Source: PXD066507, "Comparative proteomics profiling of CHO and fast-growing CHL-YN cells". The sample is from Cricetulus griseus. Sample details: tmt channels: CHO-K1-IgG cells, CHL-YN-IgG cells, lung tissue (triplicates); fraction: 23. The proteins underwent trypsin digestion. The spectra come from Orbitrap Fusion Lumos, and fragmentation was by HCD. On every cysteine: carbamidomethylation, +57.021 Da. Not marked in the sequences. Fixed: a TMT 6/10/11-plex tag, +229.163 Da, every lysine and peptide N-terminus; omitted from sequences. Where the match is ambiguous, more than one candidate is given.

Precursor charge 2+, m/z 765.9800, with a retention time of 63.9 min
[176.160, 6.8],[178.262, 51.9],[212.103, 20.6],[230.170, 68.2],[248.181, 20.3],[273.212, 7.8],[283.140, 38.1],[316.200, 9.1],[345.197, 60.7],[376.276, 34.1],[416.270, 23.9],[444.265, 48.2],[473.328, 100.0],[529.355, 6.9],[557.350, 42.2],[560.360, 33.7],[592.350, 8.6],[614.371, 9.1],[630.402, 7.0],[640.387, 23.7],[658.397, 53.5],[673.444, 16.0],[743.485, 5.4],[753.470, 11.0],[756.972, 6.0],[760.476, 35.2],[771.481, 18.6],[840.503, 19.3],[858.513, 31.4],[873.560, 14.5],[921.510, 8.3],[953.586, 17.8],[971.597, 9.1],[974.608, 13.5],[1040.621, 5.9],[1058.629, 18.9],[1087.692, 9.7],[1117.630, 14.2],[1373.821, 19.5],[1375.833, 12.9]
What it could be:
* VLESLSSIPK, moderate
Assigned peaks: 230.17 [whole tag] | 376.28 [y1] | 473.33 [y2] | 630.40 [a4] | 640.39 [b4-H2O] | 658.40 [b4] | 673.44 [y4] | 743.49 [a5] | 753.47 [b5-H2O] | 756.97 [precursor-H2O++] | 760.48 [y5] | 771.48 [b5] | 840.50 [b6-H2O] | 858.51 [b6] | 873.56 [y6] | 1040.62 [b8-H2O] | 1058.63 [b8]